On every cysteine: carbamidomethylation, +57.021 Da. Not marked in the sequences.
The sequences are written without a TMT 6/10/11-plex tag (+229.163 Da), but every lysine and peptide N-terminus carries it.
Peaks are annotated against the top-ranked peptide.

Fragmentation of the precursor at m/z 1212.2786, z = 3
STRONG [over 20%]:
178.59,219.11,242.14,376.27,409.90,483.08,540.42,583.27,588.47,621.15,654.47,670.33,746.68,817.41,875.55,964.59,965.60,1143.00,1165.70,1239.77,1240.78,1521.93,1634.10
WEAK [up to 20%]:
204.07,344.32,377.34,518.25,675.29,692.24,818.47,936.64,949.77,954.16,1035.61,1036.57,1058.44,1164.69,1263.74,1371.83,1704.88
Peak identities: y10 (1239.77), y3 (588.47), b3 (540.42), y6 (875.55), y1 (376.27), b5 (817.41), b6 (964.59), b6(2+) (483.08), y10 13C (1240.78), b4 (654.47), y5 (746.68), b5 13C (818.47), b8 (1164.69), y18(2+) (1058.44), b9 (1263.74), a6 (936.64), b1 (344.32), b7 (1035.61), b23-H2O(2+) (1371.83), b13 (1704.88)
Top hit: NPVNYFAEVEQIAFDPSNMPPGIEASPDK
Estimated confidence: high
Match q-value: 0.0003; Organism: Homo sapiens; Stretches of unproven order: P2-V3, E10-Q11, I12-A13, F14-M19, P20-I23, A25-S26, P27-D28

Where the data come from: This sample is of Homo sapiens origin. Proteins were cut into peptides with trypsin. Fragment spectra were generated by HCD and measured on Orbitrap Fusion. Fragment tolerance: 0.5 m/z.